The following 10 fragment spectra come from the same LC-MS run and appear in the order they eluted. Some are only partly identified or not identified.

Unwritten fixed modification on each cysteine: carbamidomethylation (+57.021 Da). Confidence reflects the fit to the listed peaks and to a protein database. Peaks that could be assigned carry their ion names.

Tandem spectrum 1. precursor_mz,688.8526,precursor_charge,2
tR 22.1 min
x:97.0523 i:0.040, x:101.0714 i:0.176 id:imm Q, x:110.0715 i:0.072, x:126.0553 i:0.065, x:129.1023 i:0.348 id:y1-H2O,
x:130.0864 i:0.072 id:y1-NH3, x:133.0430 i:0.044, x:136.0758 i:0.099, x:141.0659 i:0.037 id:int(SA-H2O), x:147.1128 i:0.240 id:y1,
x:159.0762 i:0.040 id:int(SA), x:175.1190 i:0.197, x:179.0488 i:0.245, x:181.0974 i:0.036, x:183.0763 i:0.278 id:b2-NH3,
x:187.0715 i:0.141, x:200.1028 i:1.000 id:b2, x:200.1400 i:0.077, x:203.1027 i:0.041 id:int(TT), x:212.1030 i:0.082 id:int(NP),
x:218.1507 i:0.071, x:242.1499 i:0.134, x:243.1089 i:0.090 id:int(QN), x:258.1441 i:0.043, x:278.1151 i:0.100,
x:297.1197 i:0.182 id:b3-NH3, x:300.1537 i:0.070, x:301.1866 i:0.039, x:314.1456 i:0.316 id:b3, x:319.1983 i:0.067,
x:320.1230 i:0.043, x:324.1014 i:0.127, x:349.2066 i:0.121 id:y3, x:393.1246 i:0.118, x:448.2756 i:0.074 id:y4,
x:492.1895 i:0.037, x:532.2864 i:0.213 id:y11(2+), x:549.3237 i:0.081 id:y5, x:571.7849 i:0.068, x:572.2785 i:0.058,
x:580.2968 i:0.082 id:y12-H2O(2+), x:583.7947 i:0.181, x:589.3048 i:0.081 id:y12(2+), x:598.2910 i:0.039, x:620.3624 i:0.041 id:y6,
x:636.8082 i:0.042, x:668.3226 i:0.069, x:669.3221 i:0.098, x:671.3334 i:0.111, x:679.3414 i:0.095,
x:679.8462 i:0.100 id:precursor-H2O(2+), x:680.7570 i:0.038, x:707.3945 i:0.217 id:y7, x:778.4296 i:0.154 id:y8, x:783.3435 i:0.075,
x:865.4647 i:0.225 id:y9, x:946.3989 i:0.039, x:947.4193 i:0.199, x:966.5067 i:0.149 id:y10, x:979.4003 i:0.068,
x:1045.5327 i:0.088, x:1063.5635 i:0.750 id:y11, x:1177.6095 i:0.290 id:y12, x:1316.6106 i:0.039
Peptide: AQNPTSASATVTTK [0.99]
Monoisotopic mass: 1375.6943 Da | Precursor mass error: -2.7 ppm | Share of listed intensity explained: 63% | Backbone bonds with an ion: 11 of 13 | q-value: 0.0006 | Measured neutral mass: 1375.691 Da

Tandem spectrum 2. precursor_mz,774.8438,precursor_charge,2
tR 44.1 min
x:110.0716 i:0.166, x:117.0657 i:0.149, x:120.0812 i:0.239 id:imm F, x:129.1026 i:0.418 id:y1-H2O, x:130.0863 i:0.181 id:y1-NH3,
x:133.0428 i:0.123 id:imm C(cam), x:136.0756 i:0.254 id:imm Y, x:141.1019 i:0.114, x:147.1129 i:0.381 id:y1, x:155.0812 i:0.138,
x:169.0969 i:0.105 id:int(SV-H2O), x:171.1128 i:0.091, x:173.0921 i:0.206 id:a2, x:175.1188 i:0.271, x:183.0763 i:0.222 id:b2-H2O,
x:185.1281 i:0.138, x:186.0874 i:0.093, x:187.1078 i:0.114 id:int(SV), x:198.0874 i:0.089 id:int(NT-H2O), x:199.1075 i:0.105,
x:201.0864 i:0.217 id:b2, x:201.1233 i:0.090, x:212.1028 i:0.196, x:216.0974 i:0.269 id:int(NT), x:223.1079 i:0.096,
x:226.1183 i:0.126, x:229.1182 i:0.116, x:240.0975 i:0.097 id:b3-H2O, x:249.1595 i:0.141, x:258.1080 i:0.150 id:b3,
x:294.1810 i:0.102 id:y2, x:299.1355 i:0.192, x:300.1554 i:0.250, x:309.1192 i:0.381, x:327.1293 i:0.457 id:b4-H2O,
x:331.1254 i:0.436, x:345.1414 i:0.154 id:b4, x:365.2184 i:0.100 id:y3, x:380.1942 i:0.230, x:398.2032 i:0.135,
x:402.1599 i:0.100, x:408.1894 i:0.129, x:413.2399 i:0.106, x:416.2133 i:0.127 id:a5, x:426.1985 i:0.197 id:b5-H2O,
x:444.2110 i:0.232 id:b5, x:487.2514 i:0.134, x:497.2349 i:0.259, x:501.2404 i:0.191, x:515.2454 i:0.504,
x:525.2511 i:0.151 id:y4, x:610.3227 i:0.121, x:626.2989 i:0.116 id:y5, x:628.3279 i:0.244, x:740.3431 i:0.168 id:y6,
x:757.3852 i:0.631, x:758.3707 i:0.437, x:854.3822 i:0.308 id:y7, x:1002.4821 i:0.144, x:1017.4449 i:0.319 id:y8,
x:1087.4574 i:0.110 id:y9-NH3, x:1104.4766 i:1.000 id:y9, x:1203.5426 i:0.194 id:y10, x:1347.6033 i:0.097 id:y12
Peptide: EAGSVSYNNTCAFK as its M+1 isotope [0.99]
Monoisotopic mass: 1546.6722 Da | Share of listed intensity explained: 51% | Backbone bonds with an ion: 12 of 13 | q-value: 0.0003 | Measured neutral mass: 1547.673 Da (M+1 peak)

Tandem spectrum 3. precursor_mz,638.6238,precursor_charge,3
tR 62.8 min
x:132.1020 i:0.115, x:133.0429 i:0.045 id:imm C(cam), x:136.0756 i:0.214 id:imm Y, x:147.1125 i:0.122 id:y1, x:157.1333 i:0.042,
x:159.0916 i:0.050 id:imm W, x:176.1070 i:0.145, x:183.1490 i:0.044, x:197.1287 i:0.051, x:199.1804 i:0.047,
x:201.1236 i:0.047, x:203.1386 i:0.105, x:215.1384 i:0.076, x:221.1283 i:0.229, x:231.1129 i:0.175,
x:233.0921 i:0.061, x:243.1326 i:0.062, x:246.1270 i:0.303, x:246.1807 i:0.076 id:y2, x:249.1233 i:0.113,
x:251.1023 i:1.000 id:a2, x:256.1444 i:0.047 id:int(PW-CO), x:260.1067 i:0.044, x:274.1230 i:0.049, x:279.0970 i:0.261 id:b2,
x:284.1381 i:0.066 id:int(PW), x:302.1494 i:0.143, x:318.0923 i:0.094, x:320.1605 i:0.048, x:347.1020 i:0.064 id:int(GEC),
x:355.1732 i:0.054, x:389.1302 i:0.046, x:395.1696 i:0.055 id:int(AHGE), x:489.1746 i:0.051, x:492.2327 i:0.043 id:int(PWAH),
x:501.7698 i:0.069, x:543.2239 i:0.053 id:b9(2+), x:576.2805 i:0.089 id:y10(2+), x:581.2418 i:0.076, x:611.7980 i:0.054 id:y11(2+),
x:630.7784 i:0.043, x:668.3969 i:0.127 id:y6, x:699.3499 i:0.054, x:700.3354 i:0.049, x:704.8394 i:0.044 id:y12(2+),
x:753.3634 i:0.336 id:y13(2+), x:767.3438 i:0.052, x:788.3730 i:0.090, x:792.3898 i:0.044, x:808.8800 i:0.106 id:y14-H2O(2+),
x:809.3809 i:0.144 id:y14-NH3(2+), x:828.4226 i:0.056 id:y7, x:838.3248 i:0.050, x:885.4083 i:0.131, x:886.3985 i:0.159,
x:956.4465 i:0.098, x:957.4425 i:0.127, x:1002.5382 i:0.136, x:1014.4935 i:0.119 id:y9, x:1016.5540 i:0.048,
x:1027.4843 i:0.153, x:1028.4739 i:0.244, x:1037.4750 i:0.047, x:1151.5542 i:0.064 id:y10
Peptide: DYEPWAHGECPPEVVK as its M+1 isotope [0.99]
Monoisotopic mass: 1911.8461 Da | Share of listed intensity explained: 46% | Backbone bonds with an ion: 10 of 15 | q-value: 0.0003 | Measured neutral mass: 1912.850 Da (M+1 peak)

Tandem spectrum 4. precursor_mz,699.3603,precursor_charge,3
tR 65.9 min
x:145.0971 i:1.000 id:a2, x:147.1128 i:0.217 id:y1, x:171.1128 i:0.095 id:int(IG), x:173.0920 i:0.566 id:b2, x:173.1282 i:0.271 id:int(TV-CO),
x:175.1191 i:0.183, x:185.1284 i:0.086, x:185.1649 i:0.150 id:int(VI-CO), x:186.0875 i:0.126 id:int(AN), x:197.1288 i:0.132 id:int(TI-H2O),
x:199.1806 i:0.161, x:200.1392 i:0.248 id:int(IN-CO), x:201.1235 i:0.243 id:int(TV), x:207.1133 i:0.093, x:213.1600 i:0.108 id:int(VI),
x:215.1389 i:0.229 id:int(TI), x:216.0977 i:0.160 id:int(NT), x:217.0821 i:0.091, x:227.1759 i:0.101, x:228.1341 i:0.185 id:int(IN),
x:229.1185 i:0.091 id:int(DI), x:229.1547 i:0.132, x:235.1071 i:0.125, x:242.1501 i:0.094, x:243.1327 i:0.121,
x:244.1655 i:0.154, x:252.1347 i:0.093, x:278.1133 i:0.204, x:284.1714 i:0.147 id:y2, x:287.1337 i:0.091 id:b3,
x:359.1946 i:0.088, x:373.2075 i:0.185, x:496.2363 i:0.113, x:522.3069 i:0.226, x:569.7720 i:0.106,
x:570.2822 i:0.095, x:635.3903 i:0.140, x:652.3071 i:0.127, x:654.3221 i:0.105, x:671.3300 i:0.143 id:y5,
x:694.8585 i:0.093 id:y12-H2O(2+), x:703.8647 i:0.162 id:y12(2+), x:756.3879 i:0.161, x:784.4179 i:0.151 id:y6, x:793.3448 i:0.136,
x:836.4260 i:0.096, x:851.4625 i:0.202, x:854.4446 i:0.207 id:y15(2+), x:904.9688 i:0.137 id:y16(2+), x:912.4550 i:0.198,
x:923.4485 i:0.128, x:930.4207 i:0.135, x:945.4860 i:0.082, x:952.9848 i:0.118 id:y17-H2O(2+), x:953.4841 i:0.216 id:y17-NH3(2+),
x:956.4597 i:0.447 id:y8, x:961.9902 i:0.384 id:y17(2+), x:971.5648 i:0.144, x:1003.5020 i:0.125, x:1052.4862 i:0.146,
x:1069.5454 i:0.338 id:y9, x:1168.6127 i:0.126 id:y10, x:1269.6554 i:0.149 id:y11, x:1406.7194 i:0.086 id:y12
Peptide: TANTSTIHTVIGDINCLHK as its M+1 isotope [0.99]
Monoisotopic mass: 2094.0528 Da | Share of listed intensity explained: 61% | Backbone bonds with an ion: 12 of 18 | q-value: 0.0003 | Measured neutral mass: 2095.059 Da (M+1 peak)

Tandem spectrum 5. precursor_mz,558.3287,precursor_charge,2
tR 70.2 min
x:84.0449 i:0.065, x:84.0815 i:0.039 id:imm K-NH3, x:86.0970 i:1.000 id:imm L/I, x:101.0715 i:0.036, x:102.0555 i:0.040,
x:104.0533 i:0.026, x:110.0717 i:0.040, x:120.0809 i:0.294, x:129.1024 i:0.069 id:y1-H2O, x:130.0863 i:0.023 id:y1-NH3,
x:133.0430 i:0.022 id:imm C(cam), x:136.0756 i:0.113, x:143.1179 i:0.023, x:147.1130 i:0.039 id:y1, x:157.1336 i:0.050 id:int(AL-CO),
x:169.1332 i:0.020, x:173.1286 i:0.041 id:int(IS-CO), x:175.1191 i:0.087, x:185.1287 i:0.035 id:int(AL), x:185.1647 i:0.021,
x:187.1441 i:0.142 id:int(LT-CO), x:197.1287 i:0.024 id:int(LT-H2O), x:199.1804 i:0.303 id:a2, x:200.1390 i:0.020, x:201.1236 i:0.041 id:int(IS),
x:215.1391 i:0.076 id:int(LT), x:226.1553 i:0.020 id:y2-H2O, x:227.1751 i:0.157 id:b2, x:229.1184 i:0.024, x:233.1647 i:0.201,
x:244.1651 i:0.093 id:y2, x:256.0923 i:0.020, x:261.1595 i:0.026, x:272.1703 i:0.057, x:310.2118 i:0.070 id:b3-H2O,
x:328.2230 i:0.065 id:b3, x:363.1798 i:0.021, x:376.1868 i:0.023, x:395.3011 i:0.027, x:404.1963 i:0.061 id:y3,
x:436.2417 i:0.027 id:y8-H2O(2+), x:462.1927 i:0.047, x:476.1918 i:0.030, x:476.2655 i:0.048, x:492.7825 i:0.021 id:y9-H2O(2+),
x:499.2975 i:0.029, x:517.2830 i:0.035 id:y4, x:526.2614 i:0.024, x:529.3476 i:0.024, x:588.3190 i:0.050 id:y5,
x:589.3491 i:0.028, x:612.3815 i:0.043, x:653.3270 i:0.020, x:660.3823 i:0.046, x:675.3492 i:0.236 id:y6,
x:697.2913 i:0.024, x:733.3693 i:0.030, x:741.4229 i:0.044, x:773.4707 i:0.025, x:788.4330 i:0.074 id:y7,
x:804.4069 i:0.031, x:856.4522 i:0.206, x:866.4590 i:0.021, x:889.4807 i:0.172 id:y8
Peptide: LLTISALCPK [0.99]
Monoisotopic mass: 1114.6420 Da | Precursor mass error: +0.7 ppm | Share of listed intensity explained: 61% | Backbone bonds with an ion: 8 of 9 | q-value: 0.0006 | Measured neutral mass: 1114.643 Da

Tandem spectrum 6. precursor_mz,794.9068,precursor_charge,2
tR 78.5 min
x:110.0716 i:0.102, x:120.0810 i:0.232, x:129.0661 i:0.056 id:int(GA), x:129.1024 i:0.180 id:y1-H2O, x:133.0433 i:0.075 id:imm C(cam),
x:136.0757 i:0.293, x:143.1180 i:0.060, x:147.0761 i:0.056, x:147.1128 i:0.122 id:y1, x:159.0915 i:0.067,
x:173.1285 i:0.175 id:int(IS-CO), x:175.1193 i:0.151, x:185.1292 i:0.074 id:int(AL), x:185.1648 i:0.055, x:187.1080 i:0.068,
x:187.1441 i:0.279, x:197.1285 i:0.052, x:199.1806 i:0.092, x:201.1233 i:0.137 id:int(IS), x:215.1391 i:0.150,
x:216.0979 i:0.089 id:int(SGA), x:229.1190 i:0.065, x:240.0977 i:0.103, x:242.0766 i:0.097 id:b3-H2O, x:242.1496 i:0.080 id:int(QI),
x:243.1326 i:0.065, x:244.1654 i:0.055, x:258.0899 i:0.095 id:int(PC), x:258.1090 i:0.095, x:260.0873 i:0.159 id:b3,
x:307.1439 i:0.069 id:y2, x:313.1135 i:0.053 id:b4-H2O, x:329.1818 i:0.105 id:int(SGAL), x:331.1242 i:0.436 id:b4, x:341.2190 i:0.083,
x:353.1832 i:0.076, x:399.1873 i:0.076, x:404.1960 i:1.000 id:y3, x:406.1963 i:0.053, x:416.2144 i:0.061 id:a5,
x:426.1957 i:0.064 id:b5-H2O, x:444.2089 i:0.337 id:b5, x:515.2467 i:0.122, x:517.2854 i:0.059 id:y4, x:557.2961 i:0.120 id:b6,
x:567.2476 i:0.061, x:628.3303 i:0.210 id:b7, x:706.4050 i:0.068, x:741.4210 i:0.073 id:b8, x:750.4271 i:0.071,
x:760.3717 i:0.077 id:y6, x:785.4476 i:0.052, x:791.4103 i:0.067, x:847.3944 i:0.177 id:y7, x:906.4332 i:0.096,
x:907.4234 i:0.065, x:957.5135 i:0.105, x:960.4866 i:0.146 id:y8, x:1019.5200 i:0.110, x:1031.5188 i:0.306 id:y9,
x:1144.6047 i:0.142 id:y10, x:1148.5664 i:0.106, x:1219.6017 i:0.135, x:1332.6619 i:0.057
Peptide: DSGALIAISDQIPCK as its M+1 isotope [0.99]
Monoisotopic mass: 1586.7974 Da | Share of listed intensity explained: 58% | Backbone bonds with an ion: 11 of 14 | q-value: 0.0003 | Measured neutral mass: 1587.799 Da (M+1 peak)

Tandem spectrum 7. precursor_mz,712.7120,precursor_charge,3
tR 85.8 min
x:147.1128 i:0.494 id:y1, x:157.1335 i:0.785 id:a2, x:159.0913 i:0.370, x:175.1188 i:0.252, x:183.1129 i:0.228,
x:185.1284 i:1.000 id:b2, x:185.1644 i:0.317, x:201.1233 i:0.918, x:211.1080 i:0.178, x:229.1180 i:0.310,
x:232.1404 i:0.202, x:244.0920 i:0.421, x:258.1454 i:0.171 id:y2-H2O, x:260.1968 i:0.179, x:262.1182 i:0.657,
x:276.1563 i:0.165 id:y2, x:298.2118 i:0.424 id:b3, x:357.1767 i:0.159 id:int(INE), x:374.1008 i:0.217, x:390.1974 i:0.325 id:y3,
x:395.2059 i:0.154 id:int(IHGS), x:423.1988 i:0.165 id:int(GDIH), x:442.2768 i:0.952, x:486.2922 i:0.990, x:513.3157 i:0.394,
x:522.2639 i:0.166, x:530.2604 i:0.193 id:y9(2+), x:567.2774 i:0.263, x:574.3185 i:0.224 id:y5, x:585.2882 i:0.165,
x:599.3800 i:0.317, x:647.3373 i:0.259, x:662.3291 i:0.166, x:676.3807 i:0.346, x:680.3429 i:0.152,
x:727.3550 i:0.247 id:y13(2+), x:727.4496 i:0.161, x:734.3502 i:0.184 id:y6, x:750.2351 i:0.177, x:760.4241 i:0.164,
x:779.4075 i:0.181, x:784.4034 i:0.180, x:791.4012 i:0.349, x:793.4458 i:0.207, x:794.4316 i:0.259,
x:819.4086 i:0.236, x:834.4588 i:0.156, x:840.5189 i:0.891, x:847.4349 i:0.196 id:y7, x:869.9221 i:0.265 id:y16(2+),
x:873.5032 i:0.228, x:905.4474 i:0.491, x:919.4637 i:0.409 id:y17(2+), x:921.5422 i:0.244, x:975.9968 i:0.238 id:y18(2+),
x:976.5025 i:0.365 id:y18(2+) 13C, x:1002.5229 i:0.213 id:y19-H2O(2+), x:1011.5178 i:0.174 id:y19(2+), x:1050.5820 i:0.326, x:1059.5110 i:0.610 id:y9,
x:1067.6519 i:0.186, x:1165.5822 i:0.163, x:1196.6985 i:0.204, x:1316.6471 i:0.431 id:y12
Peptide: LAIVGDIHGSLPDLCAINEK as its M+1 isotope [0.99]
Monoisotopic mass: 2134.1092 Da | Share of listed intensity explained: 36% | Backbone bonds with an ion: 13 of 19 | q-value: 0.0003 | Measured neutral mass: 2135.114 Da (M+1 peak)

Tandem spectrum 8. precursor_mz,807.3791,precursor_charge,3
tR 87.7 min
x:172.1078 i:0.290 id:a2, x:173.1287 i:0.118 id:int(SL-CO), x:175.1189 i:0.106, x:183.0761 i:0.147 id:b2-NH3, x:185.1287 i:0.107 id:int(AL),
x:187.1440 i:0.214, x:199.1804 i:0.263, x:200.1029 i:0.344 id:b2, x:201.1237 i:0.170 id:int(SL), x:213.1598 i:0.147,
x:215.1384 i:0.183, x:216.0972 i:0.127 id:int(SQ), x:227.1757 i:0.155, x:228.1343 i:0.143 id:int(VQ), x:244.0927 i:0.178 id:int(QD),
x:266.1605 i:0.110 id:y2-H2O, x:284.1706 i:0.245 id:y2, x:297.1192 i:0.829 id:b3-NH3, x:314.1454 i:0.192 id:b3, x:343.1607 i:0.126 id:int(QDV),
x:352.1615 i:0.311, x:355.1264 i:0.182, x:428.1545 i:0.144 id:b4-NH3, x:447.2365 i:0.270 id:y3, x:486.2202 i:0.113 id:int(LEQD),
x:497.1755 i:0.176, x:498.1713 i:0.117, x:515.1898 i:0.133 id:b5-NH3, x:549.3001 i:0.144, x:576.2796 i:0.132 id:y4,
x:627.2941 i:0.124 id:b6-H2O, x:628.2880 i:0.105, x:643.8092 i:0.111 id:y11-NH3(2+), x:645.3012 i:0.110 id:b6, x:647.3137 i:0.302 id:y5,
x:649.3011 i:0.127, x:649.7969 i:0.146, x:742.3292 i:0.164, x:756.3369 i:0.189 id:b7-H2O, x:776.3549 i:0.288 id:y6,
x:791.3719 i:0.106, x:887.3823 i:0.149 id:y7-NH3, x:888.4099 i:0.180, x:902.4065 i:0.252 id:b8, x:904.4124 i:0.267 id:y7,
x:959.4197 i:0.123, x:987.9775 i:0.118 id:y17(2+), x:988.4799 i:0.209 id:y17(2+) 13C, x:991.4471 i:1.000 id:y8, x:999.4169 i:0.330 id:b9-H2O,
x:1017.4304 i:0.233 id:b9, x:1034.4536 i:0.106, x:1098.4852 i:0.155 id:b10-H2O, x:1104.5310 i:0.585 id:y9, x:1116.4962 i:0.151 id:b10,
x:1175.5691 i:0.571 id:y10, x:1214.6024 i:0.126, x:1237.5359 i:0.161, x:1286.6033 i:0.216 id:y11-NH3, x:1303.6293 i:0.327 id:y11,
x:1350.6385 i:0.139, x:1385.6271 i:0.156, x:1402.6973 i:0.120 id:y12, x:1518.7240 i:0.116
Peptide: QANMSLEQDVQALSQEAEYHK as its M+1 isotope [0.99]
Monoisotopic mass: 2418.1122 Da | Share of listed intensity explained: 72% | Backbone bonds with an ion: 16 of 20 | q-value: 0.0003 | Measured neutral mass: 2419.115 Da (M+1 peak)

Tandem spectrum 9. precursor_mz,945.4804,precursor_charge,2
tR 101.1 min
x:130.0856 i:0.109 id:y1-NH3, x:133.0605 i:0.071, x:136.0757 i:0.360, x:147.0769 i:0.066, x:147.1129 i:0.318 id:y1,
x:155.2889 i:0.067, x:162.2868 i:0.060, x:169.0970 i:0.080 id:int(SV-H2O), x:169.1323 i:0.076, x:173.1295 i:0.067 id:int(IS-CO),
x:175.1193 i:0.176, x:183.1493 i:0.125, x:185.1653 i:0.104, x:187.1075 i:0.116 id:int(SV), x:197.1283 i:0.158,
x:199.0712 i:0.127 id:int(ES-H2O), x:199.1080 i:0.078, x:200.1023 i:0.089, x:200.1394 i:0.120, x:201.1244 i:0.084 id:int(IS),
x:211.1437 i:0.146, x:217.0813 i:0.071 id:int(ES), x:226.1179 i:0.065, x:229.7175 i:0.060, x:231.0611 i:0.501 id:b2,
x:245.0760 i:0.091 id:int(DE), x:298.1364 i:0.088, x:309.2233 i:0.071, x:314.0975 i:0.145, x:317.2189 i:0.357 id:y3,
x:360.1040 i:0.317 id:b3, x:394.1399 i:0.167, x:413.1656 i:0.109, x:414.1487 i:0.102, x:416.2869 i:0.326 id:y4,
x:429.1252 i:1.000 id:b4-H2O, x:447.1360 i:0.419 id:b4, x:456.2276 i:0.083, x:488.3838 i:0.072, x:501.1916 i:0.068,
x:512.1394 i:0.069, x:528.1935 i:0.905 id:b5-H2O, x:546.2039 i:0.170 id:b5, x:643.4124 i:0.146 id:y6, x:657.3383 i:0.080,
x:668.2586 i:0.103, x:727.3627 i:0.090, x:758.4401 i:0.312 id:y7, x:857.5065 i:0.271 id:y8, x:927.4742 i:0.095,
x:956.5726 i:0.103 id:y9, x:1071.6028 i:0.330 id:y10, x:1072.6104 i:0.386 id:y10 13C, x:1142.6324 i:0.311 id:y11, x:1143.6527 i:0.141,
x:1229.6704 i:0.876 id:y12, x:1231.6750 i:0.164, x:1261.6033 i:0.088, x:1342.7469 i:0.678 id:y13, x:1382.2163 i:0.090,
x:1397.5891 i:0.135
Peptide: DDESVISADVVDNIVAVK as its M+2 isotope [0.99]
Monoisotopic mass: 1886.9473 Da | Share of listed intensity explained: 69% | Backbone bonds with an ion: 14 of 17 | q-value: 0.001 | Measured neutral mass: 1888.946 Da (M+2 peak)

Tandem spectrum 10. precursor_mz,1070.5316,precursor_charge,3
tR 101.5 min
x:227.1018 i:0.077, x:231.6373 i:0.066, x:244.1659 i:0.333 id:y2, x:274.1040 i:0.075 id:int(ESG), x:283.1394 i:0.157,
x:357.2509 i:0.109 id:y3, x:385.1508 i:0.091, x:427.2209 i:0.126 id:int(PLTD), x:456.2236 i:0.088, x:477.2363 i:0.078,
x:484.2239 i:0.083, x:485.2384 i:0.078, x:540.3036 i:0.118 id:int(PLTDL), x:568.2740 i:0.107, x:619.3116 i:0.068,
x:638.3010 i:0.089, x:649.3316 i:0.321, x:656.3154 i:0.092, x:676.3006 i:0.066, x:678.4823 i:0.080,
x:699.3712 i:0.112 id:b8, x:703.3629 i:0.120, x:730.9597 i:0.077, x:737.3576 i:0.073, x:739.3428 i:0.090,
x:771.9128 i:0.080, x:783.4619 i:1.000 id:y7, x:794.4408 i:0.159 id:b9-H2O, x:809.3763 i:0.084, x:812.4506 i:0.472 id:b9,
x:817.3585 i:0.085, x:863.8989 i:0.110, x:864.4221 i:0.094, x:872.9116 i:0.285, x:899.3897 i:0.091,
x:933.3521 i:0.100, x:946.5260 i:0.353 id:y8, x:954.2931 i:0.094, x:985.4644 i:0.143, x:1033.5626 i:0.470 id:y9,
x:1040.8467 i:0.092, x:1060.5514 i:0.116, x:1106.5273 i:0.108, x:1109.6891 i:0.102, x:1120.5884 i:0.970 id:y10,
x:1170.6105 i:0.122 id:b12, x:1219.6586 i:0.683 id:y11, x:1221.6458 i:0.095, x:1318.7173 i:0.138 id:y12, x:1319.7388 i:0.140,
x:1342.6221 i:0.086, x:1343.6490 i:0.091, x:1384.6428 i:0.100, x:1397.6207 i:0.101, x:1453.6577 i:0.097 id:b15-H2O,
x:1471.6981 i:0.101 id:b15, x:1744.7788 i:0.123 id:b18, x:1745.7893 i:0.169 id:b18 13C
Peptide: LIN(+0.98)GAGATITEQGDESGEFVVSSYPLTDLPK [0.75]; or another sequence or form [0.25]
Measured neutral mass: 3208.573 Da

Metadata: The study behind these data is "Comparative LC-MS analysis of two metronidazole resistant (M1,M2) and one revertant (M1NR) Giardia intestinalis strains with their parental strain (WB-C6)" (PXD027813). The biological source of the sample is Giardia lamblia ATCC 50803. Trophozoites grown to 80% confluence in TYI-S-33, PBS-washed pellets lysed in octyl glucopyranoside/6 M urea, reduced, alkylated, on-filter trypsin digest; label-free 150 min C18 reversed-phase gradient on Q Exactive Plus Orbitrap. Experimental condition: material: trophozoite cells; medium: TYI-S-33; strain: WB-C6; genotype: parental, metronidazole sensitive. For digestion, trypsin was used. Spectra were acquired by HCD fragmentation; the instrument was Q Exactive Plus.